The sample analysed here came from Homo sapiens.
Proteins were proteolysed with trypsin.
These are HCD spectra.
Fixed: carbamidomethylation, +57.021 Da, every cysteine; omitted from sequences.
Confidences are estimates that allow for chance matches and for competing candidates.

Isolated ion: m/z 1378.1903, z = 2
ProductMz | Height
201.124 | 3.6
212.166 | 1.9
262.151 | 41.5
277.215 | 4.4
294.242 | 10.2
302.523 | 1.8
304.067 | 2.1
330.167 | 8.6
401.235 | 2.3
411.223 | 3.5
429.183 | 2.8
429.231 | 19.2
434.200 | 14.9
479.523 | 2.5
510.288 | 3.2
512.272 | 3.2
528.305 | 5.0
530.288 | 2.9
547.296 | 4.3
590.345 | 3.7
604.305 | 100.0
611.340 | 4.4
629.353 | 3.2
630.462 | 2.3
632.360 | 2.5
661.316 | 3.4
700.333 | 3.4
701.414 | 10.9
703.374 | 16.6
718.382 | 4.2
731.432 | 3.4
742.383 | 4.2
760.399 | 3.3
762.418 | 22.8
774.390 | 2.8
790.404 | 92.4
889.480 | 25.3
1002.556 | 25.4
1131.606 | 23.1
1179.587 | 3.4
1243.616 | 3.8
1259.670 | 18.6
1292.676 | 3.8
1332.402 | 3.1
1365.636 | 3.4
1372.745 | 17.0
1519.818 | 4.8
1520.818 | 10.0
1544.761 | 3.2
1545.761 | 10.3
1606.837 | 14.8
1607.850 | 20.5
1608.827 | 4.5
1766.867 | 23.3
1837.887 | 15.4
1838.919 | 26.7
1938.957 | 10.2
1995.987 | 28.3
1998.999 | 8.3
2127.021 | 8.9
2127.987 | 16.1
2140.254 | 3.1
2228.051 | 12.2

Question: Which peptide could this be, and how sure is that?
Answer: VTLDVTMGTACSFLQELVSVGLGDSR
Probability correct: 99%

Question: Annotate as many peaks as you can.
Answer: y2 262.151; y4 434.200; y6 604.305; y7 703.374; y8 790.404; y9 889.480; y10 1002.556; y11 1131.606; y12 1259.670; y13 1372.745; y14 1519.818; y15 1606.837; y16 1766.867; y17 1837.887; y18 1938.957; y19 1995.987; y20 2127.021; y21 2228.051; b2 201.124; b4 429.231; b5 528.305; b6 629.353; b7 760.399; b4-18 411.223; b5-18 510.288; b6-18 611.340; b7-18 742.383; b13-18 1365.636; int TLD 330.167; y15 13C 1607.850

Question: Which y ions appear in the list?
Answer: y2, y4, y6, y7, y8, y9, y10, y11, y12, y13, y14, y15, y16, y17, y18, y19, y20 and y21.

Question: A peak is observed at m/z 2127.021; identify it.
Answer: mz=2127.021; ion=y20; description=the last 20 residues (MGTACSFLQELVSVGLGDSR), charge 1+